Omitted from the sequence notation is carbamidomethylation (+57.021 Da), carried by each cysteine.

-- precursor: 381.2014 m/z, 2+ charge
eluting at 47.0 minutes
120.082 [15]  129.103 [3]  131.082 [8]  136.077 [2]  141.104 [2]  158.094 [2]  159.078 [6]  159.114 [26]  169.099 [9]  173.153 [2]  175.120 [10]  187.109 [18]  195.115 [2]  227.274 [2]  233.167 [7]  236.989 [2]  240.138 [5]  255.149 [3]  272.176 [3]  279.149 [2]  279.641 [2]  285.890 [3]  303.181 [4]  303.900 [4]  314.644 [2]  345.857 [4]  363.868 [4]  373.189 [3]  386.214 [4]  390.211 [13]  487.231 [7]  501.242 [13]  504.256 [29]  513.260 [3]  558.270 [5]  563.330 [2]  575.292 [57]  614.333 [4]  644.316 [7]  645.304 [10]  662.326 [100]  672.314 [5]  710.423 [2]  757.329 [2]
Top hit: VSANSGAR (almost certain)
Precursor mass error: +7.2 ppm; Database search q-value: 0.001; Protein match: Acetyl-CoA carboxylase 1 (ACACA, Q13085); Taxon: Homo sapiens; Measured neutral mass: 760.388 Da; Termini: one end was not made by the enzyme
Fragment ions:
- int SA-CO, 131.08
- y1-NH3, 158.09
- int SA, 159.08
- a2, 159.11
- b2-H2O, 169.10
- y1, 175.12
- b2, 187.11
- b3-H2O, 240.14
- y6-H2O++, 279.15
- y6-NH3++, 279.64
- y3, 303.18
- y4-NH3, 373.19
- y4, 390.21
- y5-NH3, 487.23
- y5, 504.26
- y6-NH3, 558.27
- y6, 575.29
- y7-H2O, 644.32
- y7-NH3, 645.30
- y7, 662.33

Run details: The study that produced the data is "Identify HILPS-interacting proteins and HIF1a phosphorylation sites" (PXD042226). Species of origin: Homo sapiens. Experimental condition: material: RNA pull-down eluate; treatment: bait: biotinylated antisense HILPS RNA (control). Enzyme used for proteolysis: trypsin. The measurements used Q Exactive as the mass spectrometer and HCD for fragmentation.